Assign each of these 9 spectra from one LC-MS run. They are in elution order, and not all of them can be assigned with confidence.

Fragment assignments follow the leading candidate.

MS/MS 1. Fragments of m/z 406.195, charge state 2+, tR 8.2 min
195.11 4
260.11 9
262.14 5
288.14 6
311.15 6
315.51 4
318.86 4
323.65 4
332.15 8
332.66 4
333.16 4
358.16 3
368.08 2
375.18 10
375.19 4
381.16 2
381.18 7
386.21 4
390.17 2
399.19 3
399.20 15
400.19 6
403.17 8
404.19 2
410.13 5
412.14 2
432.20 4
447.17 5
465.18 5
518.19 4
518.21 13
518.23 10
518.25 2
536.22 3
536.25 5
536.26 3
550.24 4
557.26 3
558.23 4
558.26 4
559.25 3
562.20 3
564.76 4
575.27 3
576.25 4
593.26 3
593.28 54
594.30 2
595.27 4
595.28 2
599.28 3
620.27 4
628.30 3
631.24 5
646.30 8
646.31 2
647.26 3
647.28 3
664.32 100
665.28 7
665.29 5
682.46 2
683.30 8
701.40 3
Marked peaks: {"y(2)+ +DK": 262.14, "y(3)+ +H": 399.20, "y(4)+ +H": 536.25, "y(5)+ +G": 593.28, "y(6)+ +A": 664.32, "y(6)++": 332.66, "b(5)+": 550.24, "b(6)+ +D": 665.28, "y(3)-H2O+": 381.18, "y(4)-H2O+": 518.25, "y(5)-H2O+": 575.27, "y(5)-NH3+": 576.25, "y(5)-H2O++": 288.14, "y(6)-H2O+": 646.31, "y(6)-NH3+": 647.28, "y(6)-H2O++": 323.65, "b(6)-H2O+": 647.26, "internal GHH": 332.15, "internal GHHD": 447.17}
Top hit: FAGHHDK (99%)
Share of listed intensity explained: 55%; Cleavages seen: 6 of 6; Source protein: L-lysine 2,3-aminomutase (NEF87_002590, A0ABY6HS13); Location: 138-144; Order not shown by the fragments: none

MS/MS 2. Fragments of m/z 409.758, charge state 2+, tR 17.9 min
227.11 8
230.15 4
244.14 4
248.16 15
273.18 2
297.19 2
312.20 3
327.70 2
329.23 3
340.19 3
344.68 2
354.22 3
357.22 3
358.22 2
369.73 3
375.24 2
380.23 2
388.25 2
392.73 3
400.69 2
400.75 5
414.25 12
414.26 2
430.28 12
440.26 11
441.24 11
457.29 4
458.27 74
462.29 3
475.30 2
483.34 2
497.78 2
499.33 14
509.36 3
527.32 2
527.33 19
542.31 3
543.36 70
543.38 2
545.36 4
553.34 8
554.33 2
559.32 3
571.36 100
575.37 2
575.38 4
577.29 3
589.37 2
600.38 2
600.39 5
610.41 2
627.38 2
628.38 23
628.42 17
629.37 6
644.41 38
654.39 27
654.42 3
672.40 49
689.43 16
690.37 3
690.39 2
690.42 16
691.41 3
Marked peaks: {"y(2)+ +TK": 248.16, "y(4)+ +TI": 462.29, "y(5)+ +L": 575.37, "b(2)+ +SR": 244.14, "b(3)+ +L": 357.22, "b(4)+ +T": 458.27, "b(5)+ +I": 571.36, "b(6)+ +T": 672.40, "y(2)-H2O+": 230.15, "b(2)-NH3+": 227.11, "b(3)-NH3+": 340.19, "b(4)-H2O+": 440.26, "b(4)-NH3+": 441.24, "b(5)-H2O+": 553.34, "b(5)-NH3+": 554.33, "b(6)-H2O+": 654.39, "b(6)-H2O++": 327.70, "a(3)+": 329.23, "a(4)+": 430.28, "a(5)+": 543.36, "a(6)+": 644.41, "prec-H2O++": 400.75}
Top hit: SRLTITK (95%)
Share of listed intensity explained: 68%; Cleavages seen: 5 of 6; Order not shown by the fragments: S1-R2

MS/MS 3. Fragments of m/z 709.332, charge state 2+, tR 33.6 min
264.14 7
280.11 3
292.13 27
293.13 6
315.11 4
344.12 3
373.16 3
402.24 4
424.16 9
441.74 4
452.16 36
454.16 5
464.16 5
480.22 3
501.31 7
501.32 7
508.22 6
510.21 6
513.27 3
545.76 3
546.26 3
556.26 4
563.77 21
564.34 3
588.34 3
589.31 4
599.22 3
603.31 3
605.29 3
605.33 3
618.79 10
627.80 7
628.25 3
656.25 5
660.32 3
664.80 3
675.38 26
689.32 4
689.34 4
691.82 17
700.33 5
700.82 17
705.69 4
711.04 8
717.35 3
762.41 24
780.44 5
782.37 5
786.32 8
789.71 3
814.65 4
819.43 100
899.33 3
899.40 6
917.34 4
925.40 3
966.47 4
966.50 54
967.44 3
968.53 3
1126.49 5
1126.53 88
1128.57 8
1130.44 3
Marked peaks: {"y(3)+ +NIR": 402.24, "y(4)+ +V": 501.31, "y(5)+ +S": 588.34, "y(6)+ +S": 675.38, "y(7)+ +S": 762.41, "y(8)+ +G": 819.43, "y(9)+ +F": 966.50, "y(10)+ +C[+57.0215]": 1126.53, "y(10)++": 563.77, "y(11)++ +Q": 627.80, "b(2)+ +YQ": 292.13, "b(3)+ +C[+57.0215]": 452.16, "b(4)+ +F": 599.22, "b(5)+ +G": 656.25, "b(8)+ +SSS": 917.34, "b(10)+ +VN": 1130.44, "y(11)-H2O++": 618.79, "b(8)-H2O+": 899.33, "a(2)+": 264.14, "a(3)+": 424.16, "a(5)+": 628.25, "prec-H2O++": 700.33, "prec-NH3++": 700.82}
Top hit: YQC[+57.0215]FGSSSVNIR (99%)
Share of listed intensity explained: 71%; Cleavages seen: 10 of 11; Source protein: PhzF family phenazine biosynthesis protein (NEF87_003860, A0ABY6HVL9); Location: 255-266; Order not shown by the fragments: I11-R12

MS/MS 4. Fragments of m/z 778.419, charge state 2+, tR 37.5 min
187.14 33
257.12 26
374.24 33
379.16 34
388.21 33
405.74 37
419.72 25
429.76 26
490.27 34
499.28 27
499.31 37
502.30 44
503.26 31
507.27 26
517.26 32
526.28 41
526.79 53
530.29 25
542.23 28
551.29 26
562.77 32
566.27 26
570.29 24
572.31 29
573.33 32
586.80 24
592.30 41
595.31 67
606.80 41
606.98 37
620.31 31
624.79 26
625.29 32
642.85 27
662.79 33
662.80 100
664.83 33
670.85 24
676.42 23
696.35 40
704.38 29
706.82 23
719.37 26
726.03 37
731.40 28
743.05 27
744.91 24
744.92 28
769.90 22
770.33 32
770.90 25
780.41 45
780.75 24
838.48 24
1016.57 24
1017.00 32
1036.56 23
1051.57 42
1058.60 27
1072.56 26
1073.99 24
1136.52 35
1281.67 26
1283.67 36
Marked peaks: {"y(3)+ +VQK": 374.24, "y(5)+ +DM": 620.31, "y(6)+ +V": 719.37, "b(9)+": 1051.57, "b(9)++": 526.28, "b(11)+ +MV": 1281.67, "b(12)-H2O++": 696.35, "prec-NH3++": 769.90}
Top hit: VRNPQEIVDMVQK (90%)
Share of listed intensity explained: 13%; Cleavages seen: 5 of 12; Source protein: Elongation factor 2 (NEF87_001175, A0ABY6HN09); Location: 4-16; Order not shown by the fragments: V1-I7, Q12-K13

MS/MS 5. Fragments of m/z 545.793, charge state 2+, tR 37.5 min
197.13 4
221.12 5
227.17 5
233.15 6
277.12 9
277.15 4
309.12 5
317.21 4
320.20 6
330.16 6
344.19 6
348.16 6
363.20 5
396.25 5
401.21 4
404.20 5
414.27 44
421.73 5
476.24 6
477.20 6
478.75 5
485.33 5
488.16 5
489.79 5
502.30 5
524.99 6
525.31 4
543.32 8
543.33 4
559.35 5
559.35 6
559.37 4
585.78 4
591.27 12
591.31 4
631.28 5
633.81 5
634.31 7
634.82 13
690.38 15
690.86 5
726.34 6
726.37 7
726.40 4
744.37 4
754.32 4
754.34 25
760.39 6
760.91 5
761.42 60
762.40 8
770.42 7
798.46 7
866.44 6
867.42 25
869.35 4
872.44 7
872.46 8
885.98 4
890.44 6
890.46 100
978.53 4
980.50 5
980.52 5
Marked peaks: {"y(3)+ +VAK": 317.21, "y(4)+ +P": 414.27, "y(5)+ +E": 543.32, "y(6)+ +F": 690.38, "y(7)+ +A": 761.42, "y(8)+ +E": 890.46, "b(3)+ +SLE": 330.16, "b(4)+ +A": 401.21, "y(5)-H2O+": 525.31, "y(8)-H2O+": 872.46, "internal PV": 197.13, "internal FE": 277.12, "internal EAF": 348.16, "internal EAFE": 477.20}
Top hit: SLEAFEPVAK (99%)
Share of listed intensity explained: 47%; Cleavages seen: 6 of 9; Source protein: GTP-binding protein (NEF87_004663, A0ABY6HYA9); Location: 22-31; Order not shown by the fragments: S1-L2, V8-K10

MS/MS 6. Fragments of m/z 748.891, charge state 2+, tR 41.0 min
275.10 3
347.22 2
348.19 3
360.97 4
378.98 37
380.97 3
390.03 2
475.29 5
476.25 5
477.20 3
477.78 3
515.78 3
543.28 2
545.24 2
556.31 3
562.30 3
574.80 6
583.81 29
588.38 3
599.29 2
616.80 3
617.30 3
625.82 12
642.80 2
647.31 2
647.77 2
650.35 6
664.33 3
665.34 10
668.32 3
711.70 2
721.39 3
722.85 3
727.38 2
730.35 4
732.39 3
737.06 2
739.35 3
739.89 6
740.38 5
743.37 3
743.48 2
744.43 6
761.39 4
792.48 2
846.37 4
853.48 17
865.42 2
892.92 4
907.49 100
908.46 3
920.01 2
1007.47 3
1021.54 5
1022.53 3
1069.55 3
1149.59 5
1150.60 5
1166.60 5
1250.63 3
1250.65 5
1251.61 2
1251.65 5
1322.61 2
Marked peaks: {"y(6)+": 744.43, "y(7)+ +Y": 907.49, "y(8)+ +N": 1021.54, "y(9)+ +Q": 1149.59, "y(10)++ +T": 625.82, "b(4)+": 476.25, "prec-H2O++": 739.89, "prec-NH3++": 740.38, "y(9)+ 13C": 1150.60}
Top hit: FVTQNYQEILNK (90%)
Share of listed intensity explained: 37%; Cleavages seen: 5 of 11; Source protein: Peptidase M20 dimerisation domain-containing protein (NEF87_000640, A0ABY6HLH0); Location: 426-437; Order not shown by the fragments: F1-V2, Q7-K12

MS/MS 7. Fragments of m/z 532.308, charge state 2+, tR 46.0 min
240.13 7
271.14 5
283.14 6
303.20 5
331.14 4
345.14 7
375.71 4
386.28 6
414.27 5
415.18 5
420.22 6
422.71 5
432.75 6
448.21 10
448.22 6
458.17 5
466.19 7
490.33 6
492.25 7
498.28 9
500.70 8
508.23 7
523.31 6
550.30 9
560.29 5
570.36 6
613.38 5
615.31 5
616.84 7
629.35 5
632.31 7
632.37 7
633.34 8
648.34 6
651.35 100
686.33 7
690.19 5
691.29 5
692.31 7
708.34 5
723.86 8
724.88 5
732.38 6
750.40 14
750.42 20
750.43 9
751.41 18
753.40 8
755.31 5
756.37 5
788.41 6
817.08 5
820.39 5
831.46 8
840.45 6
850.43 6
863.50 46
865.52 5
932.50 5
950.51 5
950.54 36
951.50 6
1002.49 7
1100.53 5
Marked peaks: {"y(7)+": 651.35, "y(8)+ +V": 750.42, "y(8)++": 375.71, "y(9)+ +L": 863.50, "y(10)+ +S": 950.54, "y(7)-H2O+": 633.34, "prec-H2O++": 523.31}
Top hit: ISLVGFSGVGK (90%)
Share of listed intensity explained: 37%; Cleavages seen: 4 of 10; Source protein: GTP-binding protein (NEF87_000729, A0ABY6HPQ2); Location: 128-138; Order not shown by the fragments: G5-K11

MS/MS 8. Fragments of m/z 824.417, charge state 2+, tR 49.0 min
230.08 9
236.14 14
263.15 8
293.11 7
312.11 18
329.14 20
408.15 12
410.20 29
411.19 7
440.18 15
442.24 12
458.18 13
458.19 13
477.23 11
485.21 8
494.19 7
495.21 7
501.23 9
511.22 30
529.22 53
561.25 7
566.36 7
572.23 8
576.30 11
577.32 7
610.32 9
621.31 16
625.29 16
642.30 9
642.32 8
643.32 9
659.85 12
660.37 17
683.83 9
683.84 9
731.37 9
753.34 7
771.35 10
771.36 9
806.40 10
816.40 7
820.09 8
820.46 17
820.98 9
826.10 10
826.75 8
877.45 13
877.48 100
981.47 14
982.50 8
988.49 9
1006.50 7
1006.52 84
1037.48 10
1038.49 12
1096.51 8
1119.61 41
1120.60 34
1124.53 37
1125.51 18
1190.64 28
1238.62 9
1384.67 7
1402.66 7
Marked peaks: {"y(8)+": 820.46, "y(9)+ +G": 877.48, "y(10)+ +E": 1006.52, "y(11)+ +L": 1119.61, "y(12)+ +A": 1190.64, "y(13)++ +Q": 659.85, "b(4)+": 458.19, "b(5)+ +A": 529.22, "b(6)+ +L": 642.30, "b(7)+ +E": 771.35, "b(14)+": 1402.66, "b(4)-H2O+": 440.18, "b(5)-H2O+": 511.22, "b(7)-H2O+": 753.34, "internal GGD": 230.08, "internal AEQ": 329.14}
Top hit: EAEQALEGGDFLAAVK (90%)
Share of listed intensity explained: 45%; Cleavages seen: 7 of 15; Source protein: GTP-binding protein (NEF87_000729, A0ABY6HPQ2); Location: 297-312; Order not shown by the fragments: E1-E3, G9-A14, V15-K16

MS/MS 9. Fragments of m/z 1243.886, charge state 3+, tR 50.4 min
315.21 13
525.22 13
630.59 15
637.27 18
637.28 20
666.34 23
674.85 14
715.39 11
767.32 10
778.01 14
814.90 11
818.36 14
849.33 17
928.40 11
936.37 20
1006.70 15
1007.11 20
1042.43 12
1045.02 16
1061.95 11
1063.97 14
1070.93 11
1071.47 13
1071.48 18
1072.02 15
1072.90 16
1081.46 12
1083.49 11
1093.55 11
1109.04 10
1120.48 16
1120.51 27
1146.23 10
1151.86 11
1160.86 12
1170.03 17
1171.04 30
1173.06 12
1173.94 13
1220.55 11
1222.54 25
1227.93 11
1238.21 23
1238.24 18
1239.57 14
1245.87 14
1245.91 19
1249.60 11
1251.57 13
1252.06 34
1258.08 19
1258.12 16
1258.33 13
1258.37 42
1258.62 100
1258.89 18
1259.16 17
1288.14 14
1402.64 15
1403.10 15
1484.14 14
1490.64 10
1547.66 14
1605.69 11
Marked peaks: {"y(5)+": 637.27, "y(7)+ +YQ": 928.40, "y(8)+ +N": 1042.43, "y(11)+ +VYW": 1490.64, "b(21)++": 1120.51, "b(22)++ +V": 1170.03, "b(23)++ +Y": 1251.57, "y(22)-H2O++": 1239.57, "b(20)-H2O++": 1061.95, "prec-NH3+++": 1238.21}
Top hit: M[+15.9949]YFLTAHHC[+57.0215]GM[+15.9949]GTASTAASIVVYWNYQNSTC[+57.0215]R (60%); or other (40%)

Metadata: Sampled organism(s): Candidatus Lokiarchaeum ossiferum. Experimental condition: material: formaldehyde-crosslinked cell lysate; treatment: IgG beads (control); extract: immunoprecipitation, on-bead digest. For digestion, trypsin was used. Source instrument: timsTOF HT.